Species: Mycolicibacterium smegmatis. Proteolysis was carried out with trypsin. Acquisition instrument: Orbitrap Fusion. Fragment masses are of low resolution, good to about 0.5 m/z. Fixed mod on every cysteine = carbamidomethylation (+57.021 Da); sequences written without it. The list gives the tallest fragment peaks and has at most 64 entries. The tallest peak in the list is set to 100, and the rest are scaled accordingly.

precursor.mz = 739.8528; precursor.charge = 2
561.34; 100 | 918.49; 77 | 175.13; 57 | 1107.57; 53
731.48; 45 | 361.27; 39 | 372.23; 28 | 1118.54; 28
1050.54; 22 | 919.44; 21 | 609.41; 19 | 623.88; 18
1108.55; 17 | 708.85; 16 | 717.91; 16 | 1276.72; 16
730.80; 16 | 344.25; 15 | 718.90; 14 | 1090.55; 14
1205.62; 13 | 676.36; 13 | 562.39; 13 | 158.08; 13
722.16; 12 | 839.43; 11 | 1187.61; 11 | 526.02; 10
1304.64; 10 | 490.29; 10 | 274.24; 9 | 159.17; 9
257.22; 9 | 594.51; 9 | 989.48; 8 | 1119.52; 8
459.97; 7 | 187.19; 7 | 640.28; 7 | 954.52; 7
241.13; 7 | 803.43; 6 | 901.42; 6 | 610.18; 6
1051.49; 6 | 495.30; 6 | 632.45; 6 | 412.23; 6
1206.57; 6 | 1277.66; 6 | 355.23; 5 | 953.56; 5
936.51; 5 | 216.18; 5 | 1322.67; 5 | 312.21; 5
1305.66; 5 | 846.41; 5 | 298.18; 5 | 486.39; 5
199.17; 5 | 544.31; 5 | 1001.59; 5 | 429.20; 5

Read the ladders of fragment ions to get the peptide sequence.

Charge 2+ and m/z 739.8528 put the neutral mass of the precursor at 1477.691 Da.

y ions, from the C-terminus, starting at water plus a proton (19.018):
y1 175.13: +156.11 = R
y2 274.24: +99.11 = V
y3 361.27: +87.03 = S
y4 490.29: +129.02 = E
y5 561.34: +71.05 = A
y6 676.36: +115.02 = D
y7 839.43: +163.07 = Y
y8 953.56: +114.13 = N
y9 1050.54: +96.98 = P
y10 1107.57: +57.03 = G
Spacing between the final y ion and MH+: 371.13 = a gap, not read here

b ions: N-terminus first, starting mass one proton (1.007):
b? 216.18: +215.17 = a mass that would fit K/Q + S, or N + T
b? 372.23: +156.05 = R
b? 429.20: +56.97 = G
b? 640.28: +211.08 = a mass that would fit N + P
b? 803.43: +163.15 = Y
b? 918.49: +115.06 = D
b? 989.48: +70.99 = A
b? 1118.54: +129.06 = E
b? 1205.62: +87.08 = S
b? 1304.64: +99.02 = V
Step from the last b ion to MH+ less water: 156.05 = R

Combined: (215.17 Da)RGPNYDAESVR. These steps give only the mass of each gap.

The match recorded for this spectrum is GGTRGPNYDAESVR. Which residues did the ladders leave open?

- GGT: calculated 215.091, observed 215.17
Peptide mass: 1477.691 Da (calculated).

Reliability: 99%
Ions assigned: y1-17 at 158.08; y1 at 175.13; b3 at 216.18; y2-17 at 257.22; y2 at 274.24; a4 or y3-17 at 344.25; b4-17 at 355.23; y3 at 361.27; b4 at 372.23; b5-17 at 412.23; b5 at 429.20; y4 at 490.29; b10^2 at 495.30; y9^2 at 526.02; y5-17 at 544.31; y5 at 561.34; y5 iso1 at 562.39; y11^2 at 632.45; b7 at 640.28; y6 at 676.36; prec-18^2 at 730.80; b8 at 803.43; y7 at 839.43; b9-17 at 901.42; b9 at 918.49; b9 iso1 at 919.44; y8-17 at 936.51; y8 at 953.56; b10 at 989.48; y9 at 1050.54; y9 iso1 at 1051.49; y10-17 or a11 at 1090.55; y10 at 1107.57; y10 iso1 at 1108.55; b11 at 1118.54; b11 iso1 at 1119.52; b12-18 at 1187.61; b12 at 1205.62; b12 iso1 at 1206.57; b13 at 1304.64; b13 iso1 at 1305.66